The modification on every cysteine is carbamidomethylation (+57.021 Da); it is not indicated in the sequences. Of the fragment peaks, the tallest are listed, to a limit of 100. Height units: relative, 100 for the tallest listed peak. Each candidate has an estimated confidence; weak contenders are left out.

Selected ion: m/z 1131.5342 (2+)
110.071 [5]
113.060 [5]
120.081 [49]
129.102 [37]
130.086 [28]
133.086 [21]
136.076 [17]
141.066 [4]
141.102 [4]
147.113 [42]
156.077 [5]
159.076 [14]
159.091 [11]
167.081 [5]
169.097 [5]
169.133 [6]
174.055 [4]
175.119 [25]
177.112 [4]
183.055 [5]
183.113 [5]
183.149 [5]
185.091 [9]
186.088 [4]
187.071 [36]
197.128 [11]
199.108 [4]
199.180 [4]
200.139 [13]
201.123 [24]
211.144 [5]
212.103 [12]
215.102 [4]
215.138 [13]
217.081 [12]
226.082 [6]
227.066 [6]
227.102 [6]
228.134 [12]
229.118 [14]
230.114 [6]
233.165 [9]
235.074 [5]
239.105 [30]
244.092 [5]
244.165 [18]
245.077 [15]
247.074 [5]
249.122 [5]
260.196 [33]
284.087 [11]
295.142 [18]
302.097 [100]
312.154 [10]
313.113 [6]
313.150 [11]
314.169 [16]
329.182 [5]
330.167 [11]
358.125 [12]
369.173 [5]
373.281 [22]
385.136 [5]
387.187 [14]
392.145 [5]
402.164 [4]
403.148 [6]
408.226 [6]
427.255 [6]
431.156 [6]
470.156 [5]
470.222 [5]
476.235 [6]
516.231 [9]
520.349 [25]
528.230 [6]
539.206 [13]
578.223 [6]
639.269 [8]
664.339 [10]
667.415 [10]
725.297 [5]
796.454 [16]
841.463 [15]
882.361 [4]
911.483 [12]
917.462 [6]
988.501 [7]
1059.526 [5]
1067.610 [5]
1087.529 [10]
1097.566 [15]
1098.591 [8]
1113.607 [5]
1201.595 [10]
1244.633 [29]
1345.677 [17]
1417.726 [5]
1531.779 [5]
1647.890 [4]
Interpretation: GEDLTTDNATFWDEFFLLK
Conf.: secure, 98%
Competing matches: none found
Mods: none; Monoisotopic mass: 2261.0528 Da; Matched intensity: 58%; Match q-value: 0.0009; Observed mass: 2261.054 Da; Residues the ladder does not order: G1-E2, L4-T5, T6-A9
Peak labels:
immonium F	120.081
y1-H2O	129.102
y1-NH3	130.086
y1	147.113
a2	159.076
immonium W	159.091
internal NA	186.088
b2	187.071
internal LT-H2O	197.128
internal DL-CO	201.123
internal LT	215.138
internal TD	217.081
internal ED-H2O	227.066
internal DL	229.118
internal ED	245.077
internal TF	249.122
y2	260.196
b3-H2O	284.087
internal FF	295.142
b3	302.097
internal DLT-H2O	312.154
internal DLT	330.167
y3	373.281
internal DEF	392.145
internal TDNA	402.164
internal FFL	408.226
internal WDE	431.156
b5	516.231
y4	520.349
internal FWDE	578.223
y10-H2O^2	664.339
y5	667.415
y6	796.454
y7	911.483
y8	1097.566
y9	1244.633
y10	1345.677

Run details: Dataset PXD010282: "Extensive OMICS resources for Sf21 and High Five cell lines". The study covers Spodoptera frugiperda and Trichoplusia ni. Sample conditions: strain: Sf21; material: cells; extract: tryptic peptides, high pH reversed-phase prefractionated; method: MaxQuant Andromeda peak list, HCD FTMS. Digestion of the proteins employed trypsin. Multiply charged fragments may be listed at their singly charged m/z, since the data were charge-deconvoluted.